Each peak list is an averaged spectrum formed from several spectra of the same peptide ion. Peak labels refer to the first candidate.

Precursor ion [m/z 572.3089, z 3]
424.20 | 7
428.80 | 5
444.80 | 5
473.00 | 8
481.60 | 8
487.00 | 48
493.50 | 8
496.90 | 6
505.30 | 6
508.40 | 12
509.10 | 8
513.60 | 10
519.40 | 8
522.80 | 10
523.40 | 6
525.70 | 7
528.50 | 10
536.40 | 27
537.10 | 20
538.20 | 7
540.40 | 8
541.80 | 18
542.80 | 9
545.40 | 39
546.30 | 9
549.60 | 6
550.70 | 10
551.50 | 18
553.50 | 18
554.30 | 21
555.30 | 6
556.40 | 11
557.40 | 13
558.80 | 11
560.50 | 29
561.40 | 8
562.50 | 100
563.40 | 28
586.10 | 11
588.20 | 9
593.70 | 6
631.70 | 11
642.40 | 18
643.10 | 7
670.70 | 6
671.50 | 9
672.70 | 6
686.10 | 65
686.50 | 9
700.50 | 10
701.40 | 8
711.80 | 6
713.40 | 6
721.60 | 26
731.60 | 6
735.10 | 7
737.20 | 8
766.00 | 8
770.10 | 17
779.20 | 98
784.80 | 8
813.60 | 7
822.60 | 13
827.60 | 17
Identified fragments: 700.50 y6 | 493.50 y8++ | 586.10 y10++ | 686.10 y12++ | 721.60 y13++ | 779.20 y14++ | 822.60 y15++ | 545.40 b6 | 508.40 b10++ | 546.30 b6 13C
Ranking: {"ASDASLNAERPLFPVK": "99%"}
PTMs: none; Molecular formula: C76H123N21O24; Theoretical neutral mass: 1713.9050 Da; Backbone bonds with an ion: 7 of 15; Species: Schizosaccharomyces pombe; Stretches of unproven order: S5-L6, N7-A8, E9-R10, P11-K16

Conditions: The specimen is from Schizosaccharomyces pombe. Fragmentation mode: CID. Expect fragment mass errors of up to 0.5 m/z.